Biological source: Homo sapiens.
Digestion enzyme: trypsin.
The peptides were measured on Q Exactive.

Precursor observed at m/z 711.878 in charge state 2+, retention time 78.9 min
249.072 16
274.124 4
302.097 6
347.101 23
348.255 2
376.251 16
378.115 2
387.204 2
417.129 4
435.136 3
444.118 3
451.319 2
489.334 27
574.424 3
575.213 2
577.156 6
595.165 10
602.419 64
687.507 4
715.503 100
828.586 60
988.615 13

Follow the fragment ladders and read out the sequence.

For precursor m/z 711.878 and charge 2+: neutral mass 1421.741 Da.

y ladder (C-terminus first), start = water + proton (19.018):
y2 249.072: +230.054 = a mass that would fit D + D
y3 378.115: +129.043 = E
y4 435.136: +57.021 = G
y5 595.165: +160.029 = C(+57.02)
Whole peptide (MH+) minus the last y ion: 827.58 = a gap that this step does not resolve

Start at 1.007 (a proton) and follow the b series from the N-terminus:
b1 376.251: +375.244 = A with the terminal +304.21
b2 489.334: +113.083 = L/I
b3 602.419: +113.085 = L/I
b4 715.503: +113.084 = L/I
b5 828.586: +113.083 = L/I
b6 988.615: +160.029 = C(+57.02)

The steps fix (tmtpro)-ALLLLC(cam)GE[230.054 Da], where a mass stands for residues that they leave open. Each L may be isoleucine.

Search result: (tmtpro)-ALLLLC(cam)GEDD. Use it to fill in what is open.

The gap of 230.054 is DD, calculated 230.054.
Total: 1421.740 Da calculated, 1421.741 Da from the precursor.

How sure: high
Fragment annotation: 249.072 is y2; 274.124 is int(LC(cam)); 302.097 is int(GED); 347.101 is int(C(cam)GE); 348.255 is a1; 376.251 is b1; 378.115 is y3; 387.204 is int(LLC(cam)); 417.129 is y4-H2O; 435.136 is y4; 489.334 is b2; 574.424 is a3; 577.156 is y5-H2O; 595.165 is y5; 602.419 is b3; 687.507 is a4; 715.503 is b4; 828.586 is b5; 988.615 is b6